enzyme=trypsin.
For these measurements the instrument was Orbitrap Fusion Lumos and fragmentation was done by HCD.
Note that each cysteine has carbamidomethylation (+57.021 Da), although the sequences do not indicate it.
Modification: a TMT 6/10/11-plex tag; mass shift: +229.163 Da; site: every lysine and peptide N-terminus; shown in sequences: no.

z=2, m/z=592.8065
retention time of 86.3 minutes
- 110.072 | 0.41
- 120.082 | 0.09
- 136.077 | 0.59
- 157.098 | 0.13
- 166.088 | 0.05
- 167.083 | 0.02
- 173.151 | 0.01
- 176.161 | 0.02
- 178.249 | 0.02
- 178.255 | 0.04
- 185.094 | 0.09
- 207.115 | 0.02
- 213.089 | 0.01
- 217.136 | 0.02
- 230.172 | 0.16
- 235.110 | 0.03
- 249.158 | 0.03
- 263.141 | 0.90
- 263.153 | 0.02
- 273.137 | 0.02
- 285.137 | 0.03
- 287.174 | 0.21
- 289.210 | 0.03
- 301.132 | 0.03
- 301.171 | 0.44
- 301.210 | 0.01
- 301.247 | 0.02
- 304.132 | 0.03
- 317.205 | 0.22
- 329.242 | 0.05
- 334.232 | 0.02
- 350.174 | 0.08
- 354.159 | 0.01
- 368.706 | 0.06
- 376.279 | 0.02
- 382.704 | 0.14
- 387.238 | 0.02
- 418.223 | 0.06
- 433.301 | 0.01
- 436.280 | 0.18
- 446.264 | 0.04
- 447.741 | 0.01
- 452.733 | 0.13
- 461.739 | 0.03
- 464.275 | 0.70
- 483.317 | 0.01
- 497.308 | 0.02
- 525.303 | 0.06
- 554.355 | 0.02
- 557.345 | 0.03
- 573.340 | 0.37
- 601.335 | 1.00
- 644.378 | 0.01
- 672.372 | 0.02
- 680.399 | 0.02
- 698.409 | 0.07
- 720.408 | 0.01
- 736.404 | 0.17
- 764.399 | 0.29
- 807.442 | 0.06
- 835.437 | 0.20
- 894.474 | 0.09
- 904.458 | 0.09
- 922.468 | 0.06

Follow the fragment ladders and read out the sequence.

From precursor m/z 592.8065 and charge 2+, the neutral mass comes to 1183.598 Da.

y series, read from the C-terminus, beginning at water plus a proton (19.018):
y1 166.088: +147.070 = F
y2 263.141: +97.053 = P
y3 350.174: +87.033 = S
From the last y ion to the intact peptide (MH+): 834.43 = a gap, not read here

b series, read from the N-terminus, beginning at a proton (1.007):
b1 317.205: +316.198 = S with the terminal +229.16
b2 464.275: +147.070 = F
b3 601.335: +137.060 = H
b4 764.399: +163.064 = Y
b5 835.437: +71.038 = A
b6 922.468: +87.031 = S
The last b ion falls 244.13 short of MH+ minus water, which corresponds to possibly F + P, or L/I + M

The spectrum is assigned to SFHYASPF, calculated mass 1183.586 Da.

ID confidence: very strong
Peak identities: 110.072 [Imm-H], 120.082 [Imm-F], 136.077 [Imm-Y], 157.098 [SP-28 internal], 166.088 [y1], 167.083 [SP-18 internal], 185.094 [SP internal], 207.115 [YA-28 internal], 230.172 [whole tag], 235.110 [YA internal], 263.141 [y2], 273.137 [HY-28 internal], 285.137 [FH internal], 289.210 [a1], 301.132 [HY internal], 317.205 [b1], 350.174 [y3], 382.704 [b4(2+)], 418.223 [b5(2+)], 436.280 [a2], 446.264 [b2-18], 452.733 [b6-18(2+)], 461.739 [b6(2+)], 464.275 [b2], 573.340 [a3], 601.335 [b3], 736.404 [a4], 764.399 [b4], 807.442 [a5], 835.437 [b5], 894.474 [a6], 904.458 [b6-18], 922.468 [b6]